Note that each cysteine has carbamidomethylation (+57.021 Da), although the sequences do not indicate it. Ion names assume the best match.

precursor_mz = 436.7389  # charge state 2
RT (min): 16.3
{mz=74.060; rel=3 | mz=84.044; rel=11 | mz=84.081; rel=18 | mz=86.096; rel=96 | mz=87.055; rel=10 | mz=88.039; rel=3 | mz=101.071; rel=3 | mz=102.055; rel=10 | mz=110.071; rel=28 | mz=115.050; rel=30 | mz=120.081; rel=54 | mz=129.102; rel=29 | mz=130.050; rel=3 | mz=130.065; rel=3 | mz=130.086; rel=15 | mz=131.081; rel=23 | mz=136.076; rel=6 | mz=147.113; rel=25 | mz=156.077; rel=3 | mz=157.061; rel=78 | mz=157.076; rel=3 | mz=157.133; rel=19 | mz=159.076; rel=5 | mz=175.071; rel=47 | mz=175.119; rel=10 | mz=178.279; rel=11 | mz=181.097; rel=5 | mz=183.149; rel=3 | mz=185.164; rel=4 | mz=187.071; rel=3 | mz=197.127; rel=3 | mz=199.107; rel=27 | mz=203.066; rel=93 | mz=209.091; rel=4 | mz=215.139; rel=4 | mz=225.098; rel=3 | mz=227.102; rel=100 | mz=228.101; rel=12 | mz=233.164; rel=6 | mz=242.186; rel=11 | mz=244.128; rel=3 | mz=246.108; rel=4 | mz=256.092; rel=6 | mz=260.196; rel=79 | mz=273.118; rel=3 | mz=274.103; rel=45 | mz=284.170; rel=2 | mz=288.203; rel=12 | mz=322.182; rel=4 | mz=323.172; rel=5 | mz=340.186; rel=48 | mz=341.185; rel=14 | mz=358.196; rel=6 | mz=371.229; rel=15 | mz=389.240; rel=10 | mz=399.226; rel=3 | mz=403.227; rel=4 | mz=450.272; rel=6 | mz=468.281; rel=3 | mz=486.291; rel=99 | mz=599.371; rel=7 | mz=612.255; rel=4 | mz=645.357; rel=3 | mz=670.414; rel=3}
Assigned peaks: y1 +K at 147.113 | y2 +L at 260.196 | y3 +E at 389.240 | y4 +P at 486.291 | y5 +I at 599.371 | y6 +A at 670.414 | b2 +SD at 203.066 | b3 +A at 274.103 | y1-H2O at 129.102 | y1-NH3 at 130.086 | y2-H2O at 242.186 | y3-H2O at 371.229 | y4-H2O at 468.281 | b3-H2O at 256.092 | a2 at 175.071 | a3 at 246.108 | int(DA-CO) at 159.076 | int(DA) at 187.071 | int(PE-CO) at 199.107 | int(PE-H2O) at 209.091 | int(PE) at 227.102 | int(IPE) at 340.186 | imm(E-H2O) at 84.044 | imm(K-NH3) at 84.081 | imm(L/I) at 86.096 | imm(D) at 88.039 | imm(E) at 102.055
Likeliest peptide: SDAIPELK
Estimated confidence: 99%
Modified residues: none | Error: -2.1 ppm | Share of listed intensity explained: 67% | Cleavages seen: 6 of 7 | Taxon: Homo sapiens | Peptide ends: one end was not made by the enzyme | Residues the ladder does not order: S1-D2

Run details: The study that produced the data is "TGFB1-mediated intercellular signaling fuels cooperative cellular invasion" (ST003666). Species of origin: Homo sapiens. Recorded for this sample: material: conditioned medium; strain: follower subpopulation. Peptides were produced with trypsin as the protease. Setup: Thermo Orbitrap Fusion Lumos Tribrid, HCD.